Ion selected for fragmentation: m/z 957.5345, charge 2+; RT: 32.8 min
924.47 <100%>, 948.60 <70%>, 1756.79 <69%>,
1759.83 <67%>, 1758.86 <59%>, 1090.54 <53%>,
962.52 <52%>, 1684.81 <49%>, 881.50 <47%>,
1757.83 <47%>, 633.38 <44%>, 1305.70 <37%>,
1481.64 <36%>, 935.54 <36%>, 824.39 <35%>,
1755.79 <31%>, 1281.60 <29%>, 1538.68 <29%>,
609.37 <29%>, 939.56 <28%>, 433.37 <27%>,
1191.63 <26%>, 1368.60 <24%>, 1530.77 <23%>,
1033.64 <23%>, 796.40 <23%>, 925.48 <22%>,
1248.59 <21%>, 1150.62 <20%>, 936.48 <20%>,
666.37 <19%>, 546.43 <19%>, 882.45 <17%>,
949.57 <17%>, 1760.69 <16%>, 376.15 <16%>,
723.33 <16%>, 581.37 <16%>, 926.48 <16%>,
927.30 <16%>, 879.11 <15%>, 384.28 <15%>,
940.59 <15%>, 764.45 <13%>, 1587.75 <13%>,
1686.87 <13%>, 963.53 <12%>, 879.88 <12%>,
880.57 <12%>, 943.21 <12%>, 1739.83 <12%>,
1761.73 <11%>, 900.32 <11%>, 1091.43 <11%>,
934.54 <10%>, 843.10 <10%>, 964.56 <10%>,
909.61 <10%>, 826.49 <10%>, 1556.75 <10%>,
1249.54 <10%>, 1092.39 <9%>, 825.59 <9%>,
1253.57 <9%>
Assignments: y1 (376.15) | y2 (433.37) | y3 (546.43) | y4 (633.38) | y5 (764.45) | y7 (962.52) | y8 (1033.64) | y9 (1090.54) | y10 (1191.63) | y11 (1248.59) | y12 (1305.70) | y14 (1530.77) | y15 (1587.75) | b2 (384.28) | b4 (609.37) | b5 (666.37) | b6 (723.33) | b7 (824.39) | b8 (881.50) | b11 (1150.62) | b12 (1281.60) | b13 (1368.60) | b14 (1481.64) | b15 (1538.68) | b9-18 (934.54) | a4 (581.37) | a7 (796.40) | precursor-18^2 (948.60) | b7 13C (825.59) | b8 13C (882.45) | y7 13C (963.53) | y9 13C (1091.43) | y11 13C (1249.54)
Assignment: [TMT6plex]-PGPQGGTGAPTMSLGK[TMT6plex]
Reliability: 0.99
Modifications: a TMT 6/10/11-plex tag on the N-terminus and a TMT 6/10/11-plex tag on K16
Molecular formula: C77[13C]8H142N20[15N]2O25S
Matched intensity: 52%
Cleavages seen: 13 of 15
Protein match: Cdc42 effector protein 1 (Cdc42ep1, Q91W92)
Organism: Mus musculus
Order taken from the database: P3-Q4, P10-T11

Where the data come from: Sample origin: Mus musculus. Peptides were generated by digestion with trypsin. Fragmentation by CID; spectra measured on LTQ Orbitrap Velos. Fragment masses are of low resolution, good to about 0.5 m/z.